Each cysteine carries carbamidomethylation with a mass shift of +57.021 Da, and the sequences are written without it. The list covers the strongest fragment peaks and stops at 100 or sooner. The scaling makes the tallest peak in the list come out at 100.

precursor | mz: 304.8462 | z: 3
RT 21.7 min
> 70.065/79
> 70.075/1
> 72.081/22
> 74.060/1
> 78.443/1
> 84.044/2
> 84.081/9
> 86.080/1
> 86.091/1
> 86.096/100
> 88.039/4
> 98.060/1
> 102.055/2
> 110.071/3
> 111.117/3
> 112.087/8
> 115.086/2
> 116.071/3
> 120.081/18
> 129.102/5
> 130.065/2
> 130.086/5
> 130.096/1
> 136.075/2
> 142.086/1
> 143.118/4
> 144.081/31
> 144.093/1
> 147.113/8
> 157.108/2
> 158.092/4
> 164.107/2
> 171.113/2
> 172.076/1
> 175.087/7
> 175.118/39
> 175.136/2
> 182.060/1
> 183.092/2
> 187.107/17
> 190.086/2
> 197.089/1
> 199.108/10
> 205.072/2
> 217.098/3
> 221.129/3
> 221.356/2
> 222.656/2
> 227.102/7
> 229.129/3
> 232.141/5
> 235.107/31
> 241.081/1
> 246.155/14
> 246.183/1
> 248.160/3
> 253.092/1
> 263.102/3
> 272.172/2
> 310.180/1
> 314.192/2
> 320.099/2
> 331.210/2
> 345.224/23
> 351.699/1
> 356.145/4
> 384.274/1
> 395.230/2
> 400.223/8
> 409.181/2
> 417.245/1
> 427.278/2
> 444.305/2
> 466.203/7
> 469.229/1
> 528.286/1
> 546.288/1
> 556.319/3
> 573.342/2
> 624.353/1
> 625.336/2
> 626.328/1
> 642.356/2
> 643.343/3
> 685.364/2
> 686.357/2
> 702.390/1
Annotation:
70.07	immonium P
84.04	immonium E-H2O
86.10	immonium L/I
102.06	immonium E
112.09	immonium R-NH3
157.11	y1-H2O+
158.09	y1-NH3+
175.12	y1+
199.11	PE-CO internal
222.66	y3++
227.10	PE internal
314.19	y2-NH3+
351.70	y5++
356.15	PEE internal
400.22	y6++
427.28	y3-NH3+
444.31	y3+
469.23	b4+
556.32	y4-NH3+
573.34	y4+
685.36	y5-NH3+
702.39	y5+
Proposed peptides:
1. LPEEIRR - 80%
2. LPEELRR - 15%
Leucine and isoleucine cannot be told apart here.
Neutral mass: 911.517 Da

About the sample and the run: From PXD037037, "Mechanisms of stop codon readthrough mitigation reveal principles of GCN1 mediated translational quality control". The study covers Caenorhabditis elegans and Homo sapiens. Proteolysis: trypsin. Tandem mass spectra were obtained on Q Exactive HF by means of HCD fragmentation.